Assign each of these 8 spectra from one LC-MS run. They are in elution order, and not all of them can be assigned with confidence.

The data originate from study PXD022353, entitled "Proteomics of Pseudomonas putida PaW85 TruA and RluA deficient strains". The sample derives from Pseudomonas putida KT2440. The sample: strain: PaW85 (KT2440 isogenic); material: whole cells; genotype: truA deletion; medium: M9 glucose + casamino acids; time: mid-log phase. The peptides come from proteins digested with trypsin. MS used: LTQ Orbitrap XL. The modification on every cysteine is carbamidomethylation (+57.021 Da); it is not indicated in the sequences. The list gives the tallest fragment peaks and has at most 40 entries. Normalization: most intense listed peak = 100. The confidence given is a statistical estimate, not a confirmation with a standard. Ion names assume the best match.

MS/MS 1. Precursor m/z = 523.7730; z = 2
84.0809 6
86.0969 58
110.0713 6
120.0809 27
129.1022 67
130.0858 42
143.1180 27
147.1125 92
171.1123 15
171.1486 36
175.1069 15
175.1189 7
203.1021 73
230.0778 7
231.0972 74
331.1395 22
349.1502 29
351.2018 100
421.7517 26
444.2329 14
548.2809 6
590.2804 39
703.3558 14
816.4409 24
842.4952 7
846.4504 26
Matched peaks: y1 +K 147.1125, y5 590.2804, y6 +I 703.3558, y7 +L 816.4409, b2 +TE 231.0972, y1-H2O 129.1022, y1-NH3 130.0858, a2 203.1021, K-NH3 immonium 84.0809, L/I immonium 86.0969
Rank 1: TELIAENEK
Reliability: 0.85
Protein match: Cell shape-determining protein MreC (mreC, Q88PB6) | Position in protein: 53-61 | Precursor neutral mass: 1045.531 Da | Residues the ladder does not order: T1-E2, A5-E8

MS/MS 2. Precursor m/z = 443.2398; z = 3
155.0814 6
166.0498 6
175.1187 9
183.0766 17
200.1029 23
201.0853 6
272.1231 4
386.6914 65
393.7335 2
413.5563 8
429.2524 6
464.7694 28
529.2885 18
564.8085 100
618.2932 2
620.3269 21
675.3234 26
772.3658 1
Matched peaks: y1 +R 175.1187, y7++ 393.7335, y8++ +A 429.2524, y9++ +A 464.7694, y10++ +E 529.2885, y11++ +A 564.8085, b2 +AQ 200.1029, y12-NH3++ 620.3269, b2-NH3 183.0766, AE internal 201.0853, AEA internal 272.1231
Rank 1: AQAEAAALEAARR
Reliability: 0.99
Protein match: LPS-assembly lipoprotein LptE (lptE, Q88DN0) | Position in protein: 173-185 | Precursor neutral mass: 1326.698 Da | Residues the ladder does not order: A1-Q2, A7-R12

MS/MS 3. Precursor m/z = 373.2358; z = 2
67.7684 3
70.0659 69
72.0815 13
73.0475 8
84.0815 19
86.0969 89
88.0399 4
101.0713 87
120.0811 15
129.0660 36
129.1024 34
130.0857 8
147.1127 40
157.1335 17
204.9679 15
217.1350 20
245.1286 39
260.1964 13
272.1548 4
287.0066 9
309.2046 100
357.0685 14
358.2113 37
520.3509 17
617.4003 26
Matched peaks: y1 +K 147.1127, y2 +I 260.1964, y4 +FI 520.3509, y5 +P 617.4003, y5++ 309.2046, b2 +GA 129.0660, y1-H2O 129.1024, y1-NH3 130.0857, a2 101.0713, PF-CO internal 217.1350, PF internal 245.1286, PFI internal 358.2113, P immonium 70.0659, K-NH3 immonium 84.0815, L/I immonium 86.0969, F immonium 120.0811
Rank 1: GAPFIIK
Reliability: 0.50
Next best: GAPFILK (0.15)
Mass alone cannot separate the I and L versions.
Precursor neutral mass: 744.457 Da

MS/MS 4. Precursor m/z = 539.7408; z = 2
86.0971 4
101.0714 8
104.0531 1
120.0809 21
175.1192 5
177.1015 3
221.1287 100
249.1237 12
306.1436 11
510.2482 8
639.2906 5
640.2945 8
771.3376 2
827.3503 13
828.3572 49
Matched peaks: y4 510.2482, y5 +E 639.2906, a2 249.1237, F immonium 120.0809
Rank 1: EFYEAYEK
Reliability: 0.75
Precursor neutral mass: 1077.467 Da

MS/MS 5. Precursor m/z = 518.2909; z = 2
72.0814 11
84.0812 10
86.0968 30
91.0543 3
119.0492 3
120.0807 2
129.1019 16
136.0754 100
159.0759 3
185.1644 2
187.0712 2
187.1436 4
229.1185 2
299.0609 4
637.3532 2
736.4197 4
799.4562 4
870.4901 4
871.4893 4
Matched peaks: y5 637.3532, y6 +V 736.4197, b2 +DA 187.0712, y1-H2O 129.1019, a2 159.0759, V immonium 72.0814, K-NH3 immonium 84.0812, L/I immonium 86.0968, F immonium 120.0807
Rank 1: DAIVTFLEK
Reliability: 0.80
Precursor neutral mass: 1034.567 Da

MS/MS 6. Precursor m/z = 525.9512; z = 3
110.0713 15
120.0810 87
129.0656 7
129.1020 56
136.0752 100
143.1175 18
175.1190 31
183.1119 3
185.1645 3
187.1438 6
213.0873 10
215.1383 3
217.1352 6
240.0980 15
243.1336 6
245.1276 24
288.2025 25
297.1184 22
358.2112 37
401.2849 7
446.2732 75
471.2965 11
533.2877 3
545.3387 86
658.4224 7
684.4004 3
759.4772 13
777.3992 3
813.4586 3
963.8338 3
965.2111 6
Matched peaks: none made
Rank 1: none found
Precursor neutral mass: 1574.832 Da

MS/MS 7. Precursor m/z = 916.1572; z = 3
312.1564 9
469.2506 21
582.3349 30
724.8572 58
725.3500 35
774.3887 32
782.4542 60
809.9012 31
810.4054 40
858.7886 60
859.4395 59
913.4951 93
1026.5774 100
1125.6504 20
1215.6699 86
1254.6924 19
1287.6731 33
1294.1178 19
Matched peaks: none made
Rank 1: no peptide assigned
Precursor neutral mass: 2745.450 Da

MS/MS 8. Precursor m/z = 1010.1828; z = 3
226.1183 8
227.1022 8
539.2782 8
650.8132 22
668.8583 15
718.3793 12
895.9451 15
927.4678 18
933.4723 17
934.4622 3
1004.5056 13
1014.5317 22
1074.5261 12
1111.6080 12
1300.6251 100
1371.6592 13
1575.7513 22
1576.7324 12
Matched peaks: y5 539.2782, y9 927.4678, y10 +F 1074.5261, y12 +PE 1300.6251, y12++ 650.8132, y13 +A 1371.6592, y15 +GF 1575.7513, b12 1111.6080, precursor-NH3+++ 1004.5056, PE internal 227.1022
Rank 1: LAQSGTGAIVNVGSVVGFAPEFGMSIYGATK
Reliability: 0.60
Precursor neutral mass: 3027.527 Da